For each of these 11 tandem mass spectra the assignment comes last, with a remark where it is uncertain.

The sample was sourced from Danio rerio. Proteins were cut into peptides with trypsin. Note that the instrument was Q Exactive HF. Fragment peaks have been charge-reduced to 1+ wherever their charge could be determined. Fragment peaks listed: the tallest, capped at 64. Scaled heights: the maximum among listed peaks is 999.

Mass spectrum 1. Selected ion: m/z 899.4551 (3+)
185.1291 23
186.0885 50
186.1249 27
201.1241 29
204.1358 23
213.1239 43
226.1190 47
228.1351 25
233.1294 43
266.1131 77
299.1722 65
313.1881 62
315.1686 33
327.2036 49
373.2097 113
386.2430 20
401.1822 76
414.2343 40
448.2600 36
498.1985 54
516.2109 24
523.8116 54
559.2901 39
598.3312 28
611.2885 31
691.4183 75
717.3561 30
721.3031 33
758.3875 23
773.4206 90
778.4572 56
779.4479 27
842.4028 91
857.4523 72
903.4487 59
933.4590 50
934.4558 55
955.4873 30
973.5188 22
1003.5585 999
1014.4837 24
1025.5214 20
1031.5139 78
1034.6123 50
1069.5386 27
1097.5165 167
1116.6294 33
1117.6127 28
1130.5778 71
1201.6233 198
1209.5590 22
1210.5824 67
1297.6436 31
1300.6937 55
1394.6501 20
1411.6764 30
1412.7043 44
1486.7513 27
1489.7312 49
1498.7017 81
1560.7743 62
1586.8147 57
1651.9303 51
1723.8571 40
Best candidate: EGPYSINVLYADEEIPQSPYKVK[Carbamidomethyl]
Conf.: unlikely, 20%
Also possible: EGPYSINVLYADEEIPQSPYK[Carbamidomethyl]VK (unlikely, 20%); another sequence or form (possible, 60%)
Localization is not certain.
Precursor neutral mass: 2695.343 Da
Ion assignments, taking the likeliest candidate:
y1 204.14
y5 691.42
y6 778.46
y8 1003.56
y9 1116.63
y12 1489.73
y13 1560.77
y14 1723.86
y17²⁺ 1025.52
y1-H2O 186.12
b3-H2O 266.11
b5-H2O 516.21
b8-H2O 842.40
b9-H2O 955.49
int(SIN) 315.17
int(INV) 327.20
int(SINV) 414.23

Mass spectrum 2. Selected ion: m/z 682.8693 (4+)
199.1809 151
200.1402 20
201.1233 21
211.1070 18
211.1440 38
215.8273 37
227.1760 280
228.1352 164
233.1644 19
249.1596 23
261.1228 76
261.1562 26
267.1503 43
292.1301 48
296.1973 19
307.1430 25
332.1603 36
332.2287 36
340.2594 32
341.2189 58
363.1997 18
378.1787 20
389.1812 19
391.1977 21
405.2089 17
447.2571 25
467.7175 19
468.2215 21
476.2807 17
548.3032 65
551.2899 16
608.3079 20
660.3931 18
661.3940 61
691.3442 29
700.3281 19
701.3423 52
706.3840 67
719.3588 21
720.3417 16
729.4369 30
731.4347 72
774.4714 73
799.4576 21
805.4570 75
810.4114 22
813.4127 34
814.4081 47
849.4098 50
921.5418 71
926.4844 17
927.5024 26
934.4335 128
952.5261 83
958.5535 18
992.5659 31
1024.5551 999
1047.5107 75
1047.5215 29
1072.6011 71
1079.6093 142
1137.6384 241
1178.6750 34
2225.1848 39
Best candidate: VGAYLPGAHEEVVDIVSAFILTDK[Carbamidomethyl]K
Conf.: likely, 65%
Also possible: VGAYLPGAHEEVVDIVSAFILTDKK[Carbamidomethyl] (unlikely, 5%); another sequence or form (unlikely, 30%)
Localization is not certain.
Precursor neutral mass: 2727.448 Da
Ion assignments, taking the likeliest candidate:
y2 332.23
y3 447.26
y4 548.30
y5 661.39
y6 774.47
y7 921.54
y9 1079.61
y10 1178.68
y20 2225.18
b3 228.14
b4 391.20
b14²⁺ 719.36
a3 200.14
a4 363.20

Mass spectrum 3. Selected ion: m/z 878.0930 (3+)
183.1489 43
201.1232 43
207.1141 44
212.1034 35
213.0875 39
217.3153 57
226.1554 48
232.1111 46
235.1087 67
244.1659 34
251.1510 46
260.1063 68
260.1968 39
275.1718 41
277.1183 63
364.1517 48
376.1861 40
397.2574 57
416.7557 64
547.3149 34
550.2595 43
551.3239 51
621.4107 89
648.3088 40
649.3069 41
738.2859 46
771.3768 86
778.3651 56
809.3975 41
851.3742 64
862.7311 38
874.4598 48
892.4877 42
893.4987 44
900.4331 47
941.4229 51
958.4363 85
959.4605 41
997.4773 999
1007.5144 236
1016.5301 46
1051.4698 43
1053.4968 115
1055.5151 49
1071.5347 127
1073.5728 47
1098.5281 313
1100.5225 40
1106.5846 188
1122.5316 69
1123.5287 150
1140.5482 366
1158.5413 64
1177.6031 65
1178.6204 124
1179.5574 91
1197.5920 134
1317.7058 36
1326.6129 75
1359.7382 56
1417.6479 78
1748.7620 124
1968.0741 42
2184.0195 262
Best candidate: QGPHFVEYLSFEVTPEC[Carbamidomethyl]DVHLK via the M+1 peak
Conf.: confident, 99%
Precursor neutral mass: 2631.257 Da (M+1 peak)
Ion assignments:
y2 260.20
y3 397.26
y6 771.38
y7 900.43
y8 997.48
y9 1098.53
y10 1197.59
y11 1326.61
b8 958.44
b9 1071.53
b10 1158.54
b6-NH3 649.31
b7-NH3 778.37
b8-NH3 941.42
b9-H2O 1053.50
b10-H2O 1140.55
b12-NH3 1417.65
b14-NH3²⁺ 809.40
int(LS) 201.12
int(SF-CO) 207.11
int(SF) 235.11
int(HL) 251.15
int(FE) 277.12
int(SFE) 364.15
int(FVE) 376.19
int(PEC[Carbamidomethyl]DVH) 738.29

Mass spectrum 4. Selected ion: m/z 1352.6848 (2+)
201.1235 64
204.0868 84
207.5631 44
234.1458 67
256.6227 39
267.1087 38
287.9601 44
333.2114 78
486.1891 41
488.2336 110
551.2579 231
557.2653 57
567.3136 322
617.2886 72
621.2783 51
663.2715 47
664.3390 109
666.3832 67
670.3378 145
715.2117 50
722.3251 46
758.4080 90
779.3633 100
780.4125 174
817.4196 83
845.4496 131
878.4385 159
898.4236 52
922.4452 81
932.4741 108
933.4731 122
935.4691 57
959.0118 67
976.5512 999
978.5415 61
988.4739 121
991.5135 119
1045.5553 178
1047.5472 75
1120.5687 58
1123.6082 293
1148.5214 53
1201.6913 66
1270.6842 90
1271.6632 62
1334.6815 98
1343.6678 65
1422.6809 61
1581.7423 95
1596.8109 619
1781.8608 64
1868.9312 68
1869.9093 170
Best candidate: TGSLEFSISGQPNDFFPVNVSFVSK via the M+1 peak
Conf.: probable, 90%
Precursor neutral mass: 2703.355 Da (M+1 peak)
Ion assignments:
y2 234.15
y3 333.21
y5 567.31
y6 666.38
y7 780.41
y9 976.55
y10 1123.61
y11 1270.68
y14 1596.81
y16 1781.86
y17 1868.93
y18²⁺ 991.51
b5 488.23
b7 722.33
b9 922.45
b6-H2O 617.29
b8-H2O 817.42
precursor-NH3²⁺ 1343.67
int(SL) 201.12

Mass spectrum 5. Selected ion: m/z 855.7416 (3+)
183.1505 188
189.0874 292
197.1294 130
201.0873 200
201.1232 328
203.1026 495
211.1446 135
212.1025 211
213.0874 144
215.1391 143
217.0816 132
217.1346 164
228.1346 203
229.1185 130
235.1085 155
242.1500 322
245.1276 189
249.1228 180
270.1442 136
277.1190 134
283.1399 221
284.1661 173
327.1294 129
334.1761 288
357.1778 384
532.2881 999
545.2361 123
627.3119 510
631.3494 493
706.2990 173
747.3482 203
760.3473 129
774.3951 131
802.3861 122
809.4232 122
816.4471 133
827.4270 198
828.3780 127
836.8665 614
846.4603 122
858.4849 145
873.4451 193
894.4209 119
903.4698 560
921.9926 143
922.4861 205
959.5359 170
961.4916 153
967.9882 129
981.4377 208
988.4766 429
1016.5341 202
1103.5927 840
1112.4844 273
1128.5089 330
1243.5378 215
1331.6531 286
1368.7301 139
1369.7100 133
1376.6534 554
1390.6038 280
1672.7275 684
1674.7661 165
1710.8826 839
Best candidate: TSVSIGIAYPNAFDFSFAYNDHK via the M+1 peak
Conf.: probable, 90%
Precursor neutral mass: 2564.203 Da (M+1 peak)
Ion assignments:
y2 284.17
y6 747.35
y7 894.42
y8 981.44
y9 1128.51
y10 1243.54
y11 1390.60
y14 1672.73
y14²⁺ 836.87
b2 189.09
b11 1103.59
b3-H2O 270.14
b4-H2O 357.18
int(GIA) 242.15
int(PNA) 283.14
int(PNAFD) 545.24

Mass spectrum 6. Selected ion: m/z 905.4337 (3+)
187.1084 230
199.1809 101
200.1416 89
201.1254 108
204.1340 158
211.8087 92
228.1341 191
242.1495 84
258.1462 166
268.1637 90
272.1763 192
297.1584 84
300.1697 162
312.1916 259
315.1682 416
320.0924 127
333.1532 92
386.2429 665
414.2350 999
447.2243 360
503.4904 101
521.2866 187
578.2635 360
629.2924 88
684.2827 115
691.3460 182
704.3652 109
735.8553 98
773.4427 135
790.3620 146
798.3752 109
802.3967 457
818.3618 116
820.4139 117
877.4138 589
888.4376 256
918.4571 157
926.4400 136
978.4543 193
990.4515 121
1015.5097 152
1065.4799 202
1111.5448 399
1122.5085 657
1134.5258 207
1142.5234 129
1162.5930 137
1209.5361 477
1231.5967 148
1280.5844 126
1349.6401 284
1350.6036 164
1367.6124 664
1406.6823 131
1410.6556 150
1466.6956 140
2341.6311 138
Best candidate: SGLGVPSM[Oxidation]SSSIQVSASGSTGEIMGNEK via the M+1 peak
Conf.: likely, 70%
Also possible: SGLGVP[Oxidation]SMSSSIQVSASGSTGEIMGNEK via the M+1 peak (unlikely, 20%)
Localization is not certain.
Precursor neutral mass: 2713.279 Da (M+1 peak)
Ion assignments, taking the likeliest candidate:
y4 447.22
y5 578.26
y6 691.35
y8 877.41
y9 978.45
y10 1065.48
y11 1122.51
y12 1209.54
y13 1280.58
y14 1367.61
y15 1466.70
b3 258.15
b4 315.17
b5 414.24
y14-NH3 1350.60
b4-H2O 297.16
a5 386.24
int(VS) 187.11
int(QV-CO) 200.14
int(SI) 201.13
int(QV) 228.13
int(IQ) 242.15

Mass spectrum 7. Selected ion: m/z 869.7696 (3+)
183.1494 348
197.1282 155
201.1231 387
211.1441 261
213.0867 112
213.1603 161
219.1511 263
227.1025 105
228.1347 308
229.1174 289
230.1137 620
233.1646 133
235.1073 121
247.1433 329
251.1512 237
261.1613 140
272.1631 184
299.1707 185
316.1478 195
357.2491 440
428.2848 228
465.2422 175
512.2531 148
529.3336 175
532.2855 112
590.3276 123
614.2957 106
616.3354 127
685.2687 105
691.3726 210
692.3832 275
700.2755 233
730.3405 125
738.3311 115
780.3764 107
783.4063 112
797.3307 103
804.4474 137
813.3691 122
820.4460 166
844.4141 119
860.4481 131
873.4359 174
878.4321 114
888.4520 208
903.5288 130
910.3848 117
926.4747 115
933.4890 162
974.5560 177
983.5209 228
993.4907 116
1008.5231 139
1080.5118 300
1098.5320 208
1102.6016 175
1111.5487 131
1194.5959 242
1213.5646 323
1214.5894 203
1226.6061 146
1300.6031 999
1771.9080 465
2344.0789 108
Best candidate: YMNQYPILGLLSDDYQYTAPIK via the M+1 peak
Conf.: confident, 99%
Precursor neutral mass: 2606.287 Da (M+1 peak)
Ion assignments:
y3 357.25
y4 428.28
y5 529.33
y7 820.45
y8 983.52
y9 1098.53
y10 1213.56
y11 1300.60
b5 700.28
b6 797.33
b9 1080.51
y14-H2O²⁺ 783.41
int(LSD) 316.15

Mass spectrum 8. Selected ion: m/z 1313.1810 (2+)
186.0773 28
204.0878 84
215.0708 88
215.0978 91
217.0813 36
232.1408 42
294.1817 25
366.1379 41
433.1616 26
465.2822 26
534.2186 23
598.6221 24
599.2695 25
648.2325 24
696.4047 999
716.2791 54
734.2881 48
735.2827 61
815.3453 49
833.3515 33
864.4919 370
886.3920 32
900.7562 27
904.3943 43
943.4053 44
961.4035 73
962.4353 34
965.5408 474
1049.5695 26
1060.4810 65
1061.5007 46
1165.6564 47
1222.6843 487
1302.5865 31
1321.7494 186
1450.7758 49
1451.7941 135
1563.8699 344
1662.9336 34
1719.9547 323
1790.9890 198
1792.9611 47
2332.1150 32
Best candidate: SESETEAVAGVLEVGTVTPAPPVQQK via the M+2 peak
Conf.: confident, 99%
Precursor neutral mass: 2624.347 Da (M+2 peak)
Ion assignments:
y6 696.40
y8 864.49
y9 965.54
y11 1165.66
y12 1222.68
y13 1321.75
y14 1450.78
y15 1563.87
y16 1662.93
y17 1719.95
y18 1790.99
b2 217.08
b4 433.16
b7 734.29
b8 833.35
b9 904.39
b10 961.40
b11 1060.48
b13 1302.59
b7-H2O 716.28
b8-H2O 815.35
b9-H2O 886.39
b10-H2O 943.41
b24-NH3 2332.12
int(PPV) 294.18

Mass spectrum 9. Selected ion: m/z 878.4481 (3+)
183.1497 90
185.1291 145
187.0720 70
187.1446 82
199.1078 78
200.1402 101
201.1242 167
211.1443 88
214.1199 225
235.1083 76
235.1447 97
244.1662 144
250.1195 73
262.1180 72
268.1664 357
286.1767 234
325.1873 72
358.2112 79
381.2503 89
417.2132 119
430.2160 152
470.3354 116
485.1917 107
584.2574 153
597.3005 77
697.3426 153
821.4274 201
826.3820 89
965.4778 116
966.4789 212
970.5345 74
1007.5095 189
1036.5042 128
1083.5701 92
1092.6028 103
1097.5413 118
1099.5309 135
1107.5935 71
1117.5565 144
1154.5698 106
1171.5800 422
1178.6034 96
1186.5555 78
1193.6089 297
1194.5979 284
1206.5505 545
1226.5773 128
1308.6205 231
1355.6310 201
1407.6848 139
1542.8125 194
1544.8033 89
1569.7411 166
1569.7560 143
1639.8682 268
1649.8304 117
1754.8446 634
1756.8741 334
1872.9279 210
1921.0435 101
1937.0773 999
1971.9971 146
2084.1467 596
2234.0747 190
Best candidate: ALTIPEEEVLEVDPDSDYEVLKK via the M+2 peak
Conf.: probable, 90%
Precursor neutral mass: 2632.322 Da (M+2 peak)
Ion assignments:
y10 1193.61
y10²⁺ 597.30
y11 1308.62
y14 1649.83
b2 185.13
b3 286.18
y4-NH3 470.34
b3-H2O 268.17
b4-H2O 381.25

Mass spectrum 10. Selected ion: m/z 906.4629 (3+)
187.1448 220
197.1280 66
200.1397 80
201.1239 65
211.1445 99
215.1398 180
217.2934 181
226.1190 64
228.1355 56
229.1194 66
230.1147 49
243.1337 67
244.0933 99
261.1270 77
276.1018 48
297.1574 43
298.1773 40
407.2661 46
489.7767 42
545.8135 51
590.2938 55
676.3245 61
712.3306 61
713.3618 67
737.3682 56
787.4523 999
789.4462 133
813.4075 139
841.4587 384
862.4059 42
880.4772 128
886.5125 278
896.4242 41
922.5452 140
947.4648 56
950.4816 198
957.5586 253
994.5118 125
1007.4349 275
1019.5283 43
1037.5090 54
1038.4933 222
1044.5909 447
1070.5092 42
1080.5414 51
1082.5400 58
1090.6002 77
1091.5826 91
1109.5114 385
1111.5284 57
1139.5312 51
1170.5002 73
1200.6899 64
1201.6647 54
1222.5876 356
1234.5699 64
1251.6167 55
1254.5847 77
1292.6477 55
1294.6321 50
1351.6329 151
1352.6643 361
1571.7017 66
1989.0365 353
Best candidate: VDIDEHTDLAIEYGVSAVPTVIAMR via the M+3 peak
Conf.: probable, 90%
Precursor neutral mass: 2716.367 Da (M+3 peak)
Ion assignments:
y7 787.45
y8 886.51
y9 957.56
y10 1044.59
y12 1200.69
b9 1038.49
b10 1109.51
b11 1222.59
b12 1351.63
b12²⁺ 676.32
b14 1571.70
y19-NH3 1989.04
y19-H2O²⁺ 994.51
int(VP) 197.13
int(TV) 201.12
int(IE-CO) 215.14
int(DI) 229.12
int(IE) 243.13
int(VPT) 298.18

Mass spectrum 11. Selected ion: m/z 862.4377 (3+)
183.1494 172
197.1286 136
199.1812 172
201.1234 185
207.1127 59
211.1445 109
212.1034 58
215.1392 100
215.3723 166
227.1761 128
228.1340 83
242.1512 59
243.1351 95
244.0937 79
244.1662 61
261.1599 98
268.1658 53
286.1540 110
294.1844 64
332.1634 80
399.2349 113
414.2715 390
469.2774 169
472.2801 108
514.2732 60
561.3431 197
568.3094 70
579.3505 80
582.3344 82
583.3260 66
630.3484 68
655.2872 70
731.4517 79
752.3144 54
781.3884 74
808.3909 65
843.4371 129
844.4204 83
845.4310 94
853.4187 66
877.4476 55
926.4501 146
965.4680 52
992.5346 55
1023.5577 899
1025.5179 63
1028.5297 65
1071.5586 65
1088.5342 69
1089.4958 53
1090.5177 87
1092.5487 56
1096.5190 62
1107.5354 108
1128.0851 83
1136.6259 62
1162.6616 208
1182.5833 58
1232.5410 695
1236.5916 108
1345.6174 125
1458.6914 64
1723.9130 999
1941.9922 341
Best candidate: ILPISANVQYTM[Oxidation]EDC[Carbamidomethyl]TAVFPGLK via the M+2 peak
Conf.: likely, 75%
Also possible: ILP[Oxidation]ISANVQYTMEDC[Carbamidomethyl]TAVFPGLK via the M+2 peak (unlikely, 10%); another sequence or form (unlikely, 15%)
Localization is not certain.
Precursor neutral mass: 2584.291 Da (M+2 peak)
Ion assignments, taking the likeliest candidate:
y4 414.27
y5 561.34
y7 731.45
y9 992.53
y10 1107.54
y11 1236.59
b2 227.18
y10-NH3 1090.52
a2 199.18